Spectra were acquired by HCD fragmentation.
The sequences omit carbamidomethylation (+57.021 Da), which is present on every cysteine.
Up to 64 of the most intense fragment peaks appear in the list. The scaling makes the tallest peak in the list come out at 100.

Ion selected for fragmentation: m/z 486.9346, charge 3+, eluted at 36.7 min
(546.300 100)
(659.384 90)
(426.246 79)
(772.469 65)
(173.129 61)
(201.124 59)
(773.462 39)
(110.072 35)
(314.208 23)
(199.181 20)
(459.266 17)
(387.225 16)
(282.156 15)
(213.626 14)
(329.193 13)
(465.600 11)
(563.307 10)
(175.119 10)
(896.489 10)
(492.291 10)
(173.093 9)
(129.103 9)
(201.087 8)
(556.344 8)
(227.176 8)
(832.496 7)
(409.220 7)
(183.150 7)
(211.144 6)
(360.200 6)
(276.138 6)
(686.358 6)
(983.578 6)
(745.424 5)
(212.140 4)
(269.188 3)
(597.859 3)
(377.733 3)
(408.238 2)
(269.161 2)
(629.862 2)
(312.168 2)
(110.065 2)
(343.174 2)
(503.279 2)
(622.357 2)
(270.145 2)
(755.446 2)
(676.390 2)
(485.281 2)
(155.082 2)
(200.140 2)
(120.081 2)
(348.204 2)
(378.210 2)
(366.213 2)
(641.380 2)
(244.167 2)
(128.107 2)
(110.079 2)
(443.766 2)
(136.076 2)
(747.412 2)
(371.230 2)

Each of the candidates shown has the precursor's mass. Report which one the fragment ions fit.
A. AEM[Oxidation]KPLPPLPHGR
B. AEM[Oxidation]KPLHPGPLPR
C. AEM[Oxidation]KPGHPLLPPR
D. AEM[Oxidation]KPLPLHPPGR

Pick D, AEM[Oxidation]KPLPLHPPGR. Count the b and y ions that match: 10 for A, 9 for B, 7 for C and 16 for D.

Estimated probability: 0.99
Annotated peaks: 175.119 (y1+), 329.193 (y3+), 426.246 (y4+), 213.626 (y4++), 563.307 (y5+), 282.156 (y5++), 676.390 (y6+), 387.225 (y7++), 443.766 (y8++), 983.578 (y9+), 492.291 (y9++), 556.344 (y10++), 371.230 (y10+++), 629.862 (y11++), 201.087 (b2+), 686.358 (b6+), 896.489 (b8+), 312.168 (y3-NH3+), 408.238 (y4-H2O+), 409.220 (y4-NH3+), 597.859 (y11-CH4SO++), 622.357 (b6-CH4SO+), 832.496 (b8-CH4SO+), 173.093 (a2+), 465.600 (parent-CH4SO+++), 348.204 (int. PLH), 110.072 (immonium H)